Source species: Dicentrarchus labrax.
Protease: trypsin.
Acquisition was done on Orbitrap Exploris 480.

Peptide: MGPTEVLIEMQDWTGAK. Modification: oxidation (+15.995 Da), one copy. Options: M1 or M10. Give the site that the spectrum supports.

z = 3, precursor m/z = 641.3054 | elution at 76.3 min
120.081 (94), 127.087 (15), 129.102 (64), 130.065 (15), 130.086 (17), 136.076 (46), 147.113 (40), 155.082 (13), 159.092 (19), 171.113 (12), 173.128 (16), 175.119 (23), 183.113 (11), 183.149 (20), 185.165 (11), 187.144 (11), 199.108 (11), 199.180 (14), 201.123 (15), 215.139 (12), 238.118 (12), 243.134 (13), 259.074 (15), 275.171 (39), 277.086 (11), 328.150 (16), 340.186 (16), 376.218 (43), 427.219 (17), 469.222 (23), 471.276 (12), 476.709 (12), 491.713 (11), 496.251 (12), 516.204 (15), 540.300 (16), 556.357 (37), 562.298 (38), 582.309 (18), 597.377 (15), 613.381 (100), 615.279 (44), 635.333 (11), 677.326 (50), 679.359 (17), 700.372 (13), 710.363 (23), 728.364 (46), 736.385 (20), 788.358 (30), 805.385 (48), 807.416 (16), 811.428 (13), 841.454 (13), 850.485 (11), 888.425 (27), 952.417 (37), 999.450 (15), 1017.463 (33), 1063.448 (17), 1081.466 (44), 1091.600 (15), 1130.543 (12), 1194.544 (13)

The position is M10, as in MGPTEVLIEM(ox)QDWTGAK. The site that agrees with b(6)+ at 615.279, b(7)+ at 728.364 and y(9)+ at 1081.466 is M10 and not M1.

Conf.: very strong
Peak labels:
129.10	y(1)-H2O+
130.09	y(1)-NH3+
147.11	y(1)+
159.09	Imm-W
201.12	y(2)-NH3+
275.17	y(3)+
328.15	internal PTE
376.22	y(4)+
427.22	internal PTEV
476.71	y(8)++
540.30	internal PTEVL
562.30	y(5)+
615.28	b(6)+
677.33	y(6)+
700.37	a(7)+
728.36	b(7)+
788.36	y(7)-NH3+
805.39	y(7)+
841.45	b(8)+
888.43	y(8)-CH4SO+
952.42	y(8)+
1017.46	y(9)-CH4SO+
1063.45	y(9)-H2O+
1081.47	y(9)+
1130.54	y(10)-CH4SO+
1194.54	y(10)+